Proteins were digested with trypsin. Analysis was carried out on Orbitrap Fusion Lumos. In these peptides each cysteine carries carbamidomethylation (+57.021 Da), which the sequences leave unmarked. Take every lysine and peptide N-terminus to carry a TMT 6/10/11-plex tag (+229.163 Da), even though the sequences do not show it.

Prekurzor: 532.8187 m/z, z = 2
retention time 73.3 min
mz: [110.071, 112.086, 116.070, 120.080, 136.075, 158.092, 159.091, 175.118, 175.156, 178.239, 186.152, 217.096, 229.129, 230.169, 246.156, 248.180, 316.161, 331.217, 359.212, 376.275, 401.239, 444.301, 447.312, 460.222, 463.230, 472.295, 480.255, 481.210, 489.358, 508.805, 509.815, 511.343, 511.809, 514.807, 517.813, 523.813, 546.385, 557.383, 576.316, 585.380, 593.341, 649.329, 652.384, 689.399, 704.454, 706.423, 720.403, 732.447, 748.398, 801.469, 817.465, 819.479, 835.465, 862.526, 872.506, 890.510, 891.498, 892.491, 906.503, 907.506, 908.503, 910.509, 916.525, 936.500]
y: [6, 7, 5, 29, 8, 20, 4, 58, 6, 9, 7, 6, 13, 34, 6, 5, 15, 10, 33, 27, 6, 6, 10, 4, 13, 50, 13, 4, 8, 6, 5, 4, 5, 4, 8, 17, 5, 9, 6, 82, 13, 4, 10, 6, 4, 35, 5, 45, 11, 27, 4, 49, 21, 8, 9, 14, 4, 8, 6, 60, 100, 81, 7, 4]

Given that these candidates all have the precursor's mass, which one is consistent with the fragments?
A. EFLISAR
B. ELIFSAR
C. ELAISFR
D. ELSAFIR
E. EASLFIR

Best fit: B
Ion matches (b and y): 7 for A, 11 for B, 6 for C, 6 for D and 4 for E.

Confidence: secure
Ion assignments: {"585.380": "b3", "175.118": "y1", "472.295": "b2", "819.479": "b5", "732.447": "b4", "706.423": "y6", "230.169": "whole tag", "359.212": "b1", "120.080": "imm F", "801.469": "b5-H2O", "158.092": "y1-NH3", "523.813": "precursor-H2O++", "316.161": "y3-NH3", "890.510": "b6", "480.255": "y4", "463.230": "y4-NH3", "593.341": "y5", "229.129": "y2-NH3", "331.217": "a1", "872.506": "b6-H2O", "557.383": "a3", "862.526": "a6", "112.086": "imm R-NH3", "246.156": "y2", "444.301": "a2", "689.399": "y6-NH3", "576.316": "y5-NH3", "704.454": "a4"}